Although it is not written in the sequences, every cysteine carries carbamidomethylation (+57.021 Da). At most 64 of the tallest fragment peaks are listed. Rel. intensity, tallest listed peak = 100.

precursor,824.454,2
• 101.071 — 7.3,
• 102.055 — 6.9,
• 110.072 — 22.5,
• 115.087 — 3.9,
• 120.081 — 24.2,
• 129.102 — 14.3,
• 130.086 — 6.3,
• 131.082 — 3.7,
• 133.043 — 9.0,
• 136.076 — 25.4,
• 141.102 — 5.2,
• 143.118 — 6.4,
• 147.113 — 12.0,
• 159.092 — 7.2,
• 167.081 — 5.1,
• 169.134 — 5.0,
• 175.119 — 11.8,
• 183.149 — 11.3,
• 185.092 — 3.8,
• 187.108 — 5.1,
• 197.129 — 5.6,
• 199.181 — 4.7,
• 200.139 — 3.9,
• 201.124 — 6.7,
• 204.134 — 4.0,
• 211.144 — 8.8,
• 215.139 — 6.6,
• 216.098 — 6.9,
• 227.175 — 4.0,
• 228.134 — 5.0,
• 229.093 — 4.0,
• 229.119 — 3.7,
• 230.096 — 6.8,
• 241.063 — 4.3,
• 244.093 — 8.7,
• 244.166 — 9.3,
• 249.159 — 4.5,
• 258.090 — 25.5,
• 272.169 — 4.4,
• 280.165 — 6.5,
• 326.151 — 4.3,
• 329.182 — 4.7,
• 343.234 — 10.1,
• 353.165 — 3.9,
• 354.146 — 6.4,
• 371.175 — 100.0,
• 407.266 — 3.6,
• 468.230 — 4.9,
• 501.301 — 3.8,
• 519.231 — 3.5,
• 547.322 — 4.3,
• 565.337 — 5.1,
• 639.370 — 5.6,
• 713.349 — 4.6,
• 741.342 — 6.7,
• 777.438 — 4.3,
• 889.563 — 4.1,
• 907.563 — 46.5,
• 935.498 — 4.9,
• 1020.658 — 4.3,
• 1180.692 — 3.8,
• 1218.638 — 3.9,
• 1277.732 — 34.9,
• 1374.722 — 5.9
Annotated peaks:
- y1+, 147.113
- y3+, 343.234
- y5+, 501.301
- y9+, 907.563
- y10+, 1020.658
- y11+, 1180.692
- y12+, 1277.732
- y12++, 639.370
- b2+, 258.090
- b3+, 371.175
- b4+, 468.230
- b6+, 741.342
- y1-H2O+, 129.102
- y1-NH3+, 130.086
- y9-H2O+, 889.563
- b3-H2O+, 353.165
- a1+, 133.043
- a2+, 230.096
- a6+, 713.349
- internal-PV-CO, 169.134
- internal-PL-CO, 183.149
- internal-PV, 197.129
- internal-PL, 211.144
- internal-PPLV, 407.266
- internal-PPLVGT, 565.337
Proposed peptides:
#1 CPLPCIPPLVGTPVK (very high)
Modifications: only the fixed ones
Formula: C75H126N18O19S2
Monoisotopic mass: 1646.8888 Da
Cleavages seen: 8 of 14
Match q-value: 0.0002
Protein: Rac GTPase-activating protein 1 (Racgap1, Q9WVM1)
Position in protein: 332-346
Taxon: Mus musculus
Precursor neutral mass: 1646.893 Da
Order not shown by the fragments: C1-P2, P7-V10, G11-T12, P13-V14

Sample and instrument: The study covers Homo sapiens and Mus musculus. Experimental condition: strain: 4T1 (breast cancer cell line); material: exosomes from cell culture supernatant; extract: sequential ultracentrifugation, tryptic digest. The digesting enzyme was trypsin. MS/MS fragmentation: HCD.